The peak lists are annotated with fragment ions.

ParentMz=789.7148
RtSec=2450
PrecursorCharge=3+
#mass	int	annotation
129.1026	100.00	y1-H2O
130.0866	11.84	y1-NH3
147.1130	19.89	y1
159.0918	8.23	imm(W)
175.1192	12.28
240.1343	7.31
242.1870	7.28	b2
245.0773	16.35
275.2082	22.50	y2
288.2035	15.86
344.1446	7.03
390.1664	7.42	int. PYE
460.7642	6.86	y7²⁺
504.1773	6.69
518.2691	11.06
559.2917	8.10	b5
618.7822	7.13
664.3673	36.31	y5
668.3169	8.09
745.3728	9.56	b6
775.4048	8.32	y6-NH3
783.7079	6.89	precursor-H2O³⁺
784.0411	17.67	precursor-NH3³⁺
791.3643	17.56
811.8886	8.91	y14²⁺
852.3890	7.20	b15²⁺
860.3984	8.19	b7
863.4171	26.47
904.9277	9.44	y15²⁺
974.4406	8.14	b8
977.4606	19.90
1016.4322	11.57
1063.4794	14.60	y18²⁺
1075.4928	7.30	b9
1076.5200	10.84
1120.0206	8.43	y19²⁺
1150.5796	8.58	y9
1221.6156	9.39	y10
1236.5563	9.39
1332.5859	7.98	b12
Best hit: KLGEMWN[Deamidated]NTAADDKQPYEKK
Estimated probability: 90%
Also possible: KLGEMWNN[Deamidated]TAADDKQPYEKK (10%)
Molecular formula: C103H159N27O35S
Theoretical neutral mass: 2366.1213 Da
Precursor error: +0.6 ppm
Explained intensity: 66%
Protein: High mobility group protein B1 (HMGB1, P09429)

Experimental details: Sample source (organism): Homo sapiens. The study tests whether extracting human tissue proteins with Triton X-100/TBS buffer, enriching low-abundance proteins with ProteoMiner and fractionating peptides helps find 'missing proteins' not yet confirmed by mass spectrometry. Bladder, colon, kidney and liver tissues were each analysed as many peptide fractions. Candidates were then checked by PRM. Sample conditions: material: bladder tissue; method: LC-MS/MS, Q Exactive HF. The digesting enzyme was trypsin. Frag. method: HCD.